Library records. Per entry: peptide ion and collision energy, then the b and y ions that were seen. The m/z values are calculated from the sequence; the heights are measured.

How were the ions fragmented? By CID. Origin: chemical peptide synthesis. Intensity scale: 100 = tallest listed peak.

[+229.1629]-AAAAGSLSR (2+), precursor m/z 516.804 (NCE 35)
175.12,55 y(1)
231.64,4 y(4)^2
262.15,7 y(2)
295.67,2 y(6)^2
301.21,61 b(1)
331.19,5 y(7)^2
372.24,47 b(2)
375.24,5 y(3)
443.28,78 b(3)
462.27,5 y(4)
571.34,36 b(5)
590.33,44 y(6)
658.37,97 b(6)
661.36,52 y(7)
732.40,100 y(8)
771.46,62 b(7)
858.49,83 b(8)

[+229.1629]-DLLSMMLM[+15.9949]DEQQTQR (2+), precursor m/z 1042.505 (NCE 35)
345.20,21 b(1)
404.23,4 y(3)
458.28,22 b(2)
532.28,5 y(4)
571.37,31 b(3)
658.40,23 b(4)
660.34,21 y(5)
789.44,100 b(5)
904.41,19 y(7)
920.48,59 b(6)
1051.45,5 y(8)
1164.53,12 y(9)
1180.60,7 b(8)
1295.62,41 b(9)
1424.67,8 b(10)
1426.61,9 y(11)
1513.64,17 y(12)
1552.73,3 b(11)
1626.73,5 y(13)
1680.78,3 b(12)
1739.81,7 y(14)
1909.89,2 b(14)

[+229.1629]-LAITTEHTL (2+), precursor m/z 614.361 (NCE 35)
233.15,3 y(2)
343.25,3 b(1)
370.21,8 y(3)
414.29,3 b(2)
498.29,63 b(7)^2
499.25,54 y(4)
527.38,32 b(3)
548.81,100 b(8)^2
600.30,2 y(5)
628.42,5 b(4)
701.35,3 y(6)
729.47,7 b(5)
814.43,2 y(7)
858.51,59 b(6)
885.47,2 y(8)
995.57,8 b(7)

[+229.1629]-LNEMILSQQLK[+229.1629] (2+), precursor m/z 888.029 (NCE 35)
343.25,17 b(1)
376.28,48 y(1)
457.30,20 b(2)
489.36,32 y(2)
529.84,6 y(7)^2
586.34,58 b(3)
617.42,30 y(3)
716.91,3 y(10)^2
717.38,75 b(4)
745.48,25 y(4)
830.46,88 b(5)
832.51,100 y(5)
943.55,63 b(6)
945.59,90 y(6)
1030.58,21 b(7)
1058.68,37 y(7)
1158.64,15 b(8)
1189.72,39 y(8)
1286.70,26 b(9)
1318.76,12 y(9)
1399.78,28 b(10)
1432.80,33 y(10)

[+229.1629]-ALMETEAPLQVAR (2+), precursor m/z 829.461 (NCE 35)
246.16,1 y(2)
301.21,33 b(1)
345.22,3 y(3)
414.29,51 b(2)
473.28,5 y(4)
545.33,38 b(3)
586.37,2 y(5)
622.82,1 y(11)^2
674.37,61 b(4)
683.42,50 y(6)
754.46,92 y(7)
775.42,21 b(5)
883.50,25 y(8)
904.46,76 b(6)
975.50,100 b(7)
984.55,67 y(9)
1072.55,2 b(8)
1113.59,49 y(10)
1185.64,13 b(9)
1244.63,64 y(11)
1313.70,10 b(10)
1357.71,43 y(12)
1412.77,7 b(11)
1483.80,16 b(12)

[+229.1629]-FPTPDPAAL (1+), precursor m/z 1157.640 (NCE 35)
371.23,2 y(4)
377.24,7 b(1)
575.34,9 b(3)
583.31,7 y(6)
781.41,17 y(8)
787.42,100 b(5)
955.51,6 b(7)
1026.55,13 b(8)

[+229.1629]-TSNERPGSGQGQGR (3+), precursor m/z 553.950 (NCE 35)
175.12,2 y(1)
232.14,2 y(2)
331.22,7 b(1)
373.68,1 y(8)^2
409.22,73 b(5)^2
417.22,11 y(4)
418.25,9 b(2)
422.21,25 y(9)^2
457.75,2 b(6)^2
486.26,2 b(7)^2
500.26,48 y(10)^2
529.78,10 b(8)^2
532.29,22 b(3)
545.28,9 y(5)
558.29,2 b(9)^2
564.78,1 y(11)^2
602.30,10 y(6)
621.80,1 y(12)^2
622.32,21 b(10)^2
650.83,14 b(11)^2
661.34,35 b(4)
665.32,17 y(13)^2
689.33,7 y(7)
714.86,38 b(12)^2
743.37,47 b(13)^2
746.35,10 y(8)
817.44,2 b(5)
843.41,100 y(9)

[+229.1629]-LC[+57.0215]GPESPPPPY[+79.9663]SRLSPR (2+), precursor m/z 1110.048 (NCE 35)
343.25,8 b(1)
359.20,13 y(3)
472.29,9 y(4)
503.28,17 b(2)
528.26,3 y(8)^2
560.31,19 b(3)
576.78,3 y(9)^2
625.31,4 y(10)^2
628.39,3 y(5)
657.36,13 b(4)
673.83,7 y(11)^2
715.42,6 y(6)
717.35,6 y(12)^2
786.40,81 b(5)
830.40,11 y(14)^2
858.91,8 y(15)^2
873.43,100 b(6)
874.41,37 b(13)^2
930.95,16 b(14)^2
938.92,16 y(16)^2
958.45,4 y(7)
970.49,16 b(7)
974.47,10 b(15)^2
1022.99,19 b(16)^2
1055.50,94 y(8)
1067.54,23 b(8)
1152.56,19 y(9)
1164.59,4 b(9)
1249.61,52 y(10)
1261.64,3 b(10)
1346.66,99 y(11)
1433.69,40 y(12)
1504.67,4 b(11)
1562.74,6 y(13)
1591.71,2 b(12)
1659.79,8 y(14)
1716.81,9 y(15)
1747.81,2 b(13)
1860.89,11 b(14)
1876.84,3 y(16)
1947.92,6 b(15)

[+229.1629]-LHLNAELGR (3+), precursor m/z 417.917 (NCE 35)
173.12,1 y(3)^2
175.12,5 y(1)
232.14,11 y(2)
240.66,20 b(2)^2
297.20,20 b(3)^2
330.18,4 y(6)^2
343.25,12 b(1)
345.22,43 y(3)
354.22,100 b(4)^2
386.72,16 y(7)^2
389.74,32 b(5)^2
454.26,25 b(6)^2
455.25,13 y(8)^2
474.27,34 y(4)
480.31,90 b(2)
510.81,6 b(7)^2
539.32,9 b(8)^2
545.30,50 y(5)
593.40,8 b(3)
659.35,45 y(6)
707.44,1 b(4)
772.43,3 y(7)